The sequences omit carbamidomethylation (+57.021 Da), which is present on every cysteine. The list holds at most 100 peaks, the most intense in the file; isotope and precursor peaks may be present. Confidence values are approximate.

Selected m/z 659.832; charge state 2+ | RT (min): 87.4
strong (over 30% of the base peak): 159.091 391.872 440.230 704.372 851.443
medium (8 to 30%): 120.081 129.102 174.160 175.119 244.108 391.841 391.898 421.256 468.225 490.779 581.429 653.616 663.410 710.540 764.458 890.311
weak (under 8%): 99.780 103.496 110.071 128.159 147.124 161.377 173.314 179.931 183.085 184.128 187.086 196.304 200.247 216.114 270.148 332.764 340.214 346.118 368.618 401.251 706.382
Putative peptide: [-17.0265]-QIGWFPADFVR
ID confidence: highly likely, 90%
Lower-ranked matches: -
Calculated mass: 1317.6506 Da
Cleavages seen: 4 of 10
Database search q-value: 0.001
Observed mass: 1317.649 Da
Order not fixed by the main ion series: Q1-W4, P6-D8, F9-V10
Explained peaks:
120.08	immonium F
159.09	immonium W
175.12	y1
216.11	internal GW-CO
244.11	internal GW
421.26	y3
440.23	a4
468.23	b4
704.37	y6
851.44	y7

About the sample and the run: The sample originates from Schistosoma mansoni. Recorded for this sample: material: esophageal fragment; time: adult, 45 days after mouse infection. Protein cleavage by trypsin.